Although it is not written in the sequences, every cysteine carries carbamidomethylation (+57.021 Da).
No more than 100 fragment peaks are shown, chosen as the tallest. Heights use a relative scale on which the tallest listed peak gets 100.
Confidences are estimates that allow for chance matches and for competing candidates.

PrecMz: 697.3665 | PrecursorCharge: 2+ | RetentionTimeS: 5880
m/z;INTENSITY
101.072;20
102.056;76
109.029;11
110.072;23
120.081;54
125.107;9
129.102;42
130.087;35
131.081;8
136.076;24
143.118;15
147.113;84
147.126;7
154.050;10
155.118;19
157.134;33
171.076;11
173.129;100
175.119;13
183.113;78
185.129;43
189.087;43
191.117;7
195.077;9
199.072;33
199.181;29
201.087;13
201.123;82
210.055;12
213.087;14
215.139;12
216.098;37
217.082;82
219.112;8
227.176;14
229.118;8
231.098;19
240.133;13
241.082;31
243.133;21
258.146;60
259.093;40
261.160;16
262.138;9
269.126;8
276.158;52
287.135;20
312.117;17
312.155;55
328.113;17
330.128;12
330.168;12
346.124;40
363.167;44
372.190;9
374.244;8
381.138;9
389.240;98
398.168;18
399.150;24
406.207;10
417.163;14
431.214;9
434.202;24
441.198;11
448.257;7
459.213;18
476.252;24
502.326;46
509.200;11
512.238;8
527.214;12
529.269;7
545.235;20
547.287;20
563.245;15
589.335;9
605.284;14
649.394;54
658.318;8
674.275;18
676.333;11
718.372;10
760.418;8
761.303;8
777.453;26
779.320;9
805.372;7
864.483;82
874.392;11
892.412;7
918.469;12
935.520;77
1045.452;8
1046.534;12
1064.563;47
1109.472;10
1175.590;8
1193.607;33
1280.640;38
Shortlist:
1. LSEEASQFIIEK, 0.99
PTMs: none; Elemental formula: C62H100N14O22; Theoretical neutral mass: 1392.7137 Da; Precursor mass error: +3.4 ppm; Share of listed intensity explained: 76%; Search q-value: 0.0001; Organism: Caenorhabditis elegans
Peak annotations:
101.072 imm. Q
102.056 imm. E
120.081 imm. F
129.102 y1-H2O
130.087 y1-NH3
147.113 y1
173.129 a2
183.113 b2-H2O
189.087 internal-SE-CO
199.072 internal-SE-H2O
199.181 internal-II-CO
201.087 internal-EA
201.123 b2
215.139 internal-IE-CO
216.098 internal-SQ
217.082 internal-SE
227.176 internal-II
231.098 internal-EE-CO
241.082 internal-EE-H2O
243.133 internal-IE
258.146 y2-H2O
259.093 internal-EE
261.160 internal-FI
269.126 internal-ASQ-H2O
276.158 y2
287.135 internal-ASQ
312.117 internal-EEA-H2O
312.155 b3-H2O
328.113 internal-SEE-H2O
330.128 internal-EEA
330.168 b3
346.124 internal-SEE
363.167 internal-SQF
374.244 internal-FII
389.240 y3
417.163 internal-SEEA
431.214 a4
434.202 internal-ASQF
441.198 b4-H2O
459.213 b4
476.252 internal-SQFI
502.326 y4
512.238 b5-H2O
649.394 y5
760.418 y6-NH3
777.453 y6
864.483 y7
874.392 b8-H2O
892.412 b8
935.520 y8
1064.563 y9
1175.590 y10-H2O
1193.607 y10
1280.640 y11

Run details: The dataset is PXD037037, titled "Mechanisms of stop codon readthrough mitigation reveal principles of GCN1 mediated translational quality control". The study covers Caenorhabditis elegans and Homo sapiens. The peptides come from proteins digested with trypsin. Tandem mass spectra were obtained on Q Exactive HF by means of HCD fragmentation.